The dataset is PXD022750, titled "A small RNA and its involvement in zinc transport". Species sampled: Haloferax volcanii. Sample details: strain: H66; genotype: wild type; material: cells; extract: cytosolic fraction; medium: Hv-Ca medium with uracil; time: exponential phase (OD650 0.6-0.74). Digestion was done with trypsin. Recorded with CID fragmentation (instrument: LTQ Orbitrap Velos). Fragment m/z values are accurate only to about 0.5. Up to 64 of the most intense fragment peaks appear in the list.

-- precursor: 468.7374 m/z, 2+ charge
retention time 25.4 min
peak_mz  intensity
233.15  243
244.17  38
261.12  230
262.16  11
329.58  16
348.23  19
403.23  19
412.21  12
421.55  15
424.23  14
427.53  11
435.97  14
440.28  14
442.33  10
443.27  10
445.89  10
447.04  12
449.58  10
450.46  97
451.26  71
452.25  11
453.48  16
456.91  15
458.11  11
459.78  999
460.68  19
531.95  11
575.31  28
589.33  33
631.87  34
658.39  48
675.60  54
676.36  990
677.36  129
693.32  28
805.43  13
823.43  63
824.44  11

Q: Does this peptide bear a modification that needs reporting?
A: Nope.

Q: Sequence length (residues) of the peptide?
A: The peptide is 8 residues long.

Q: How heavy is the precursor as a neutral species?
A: Evaluating 2 × (m/z − 1.00728) gives 935.460 Da.

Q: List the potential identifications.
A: {"LFSESEPK": 0.99}

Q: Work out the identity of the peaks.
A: y2+ = 244.17, y5+ = 589.33, y6+ = 676.36, y7+ = 823.43, b2+ = 261.12, b6+ = 693.32, y6-H2O+ = 658.39, a2+ = 233.15, p-H2O++ = 459.78, y6+ isotope = 677.36, y7+ isotope = 824.44

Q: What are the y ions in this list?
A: y2, y5, y6 and y7.

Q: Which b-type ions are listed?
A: b2 and b6.

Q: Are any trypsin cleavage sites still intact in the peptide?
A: No.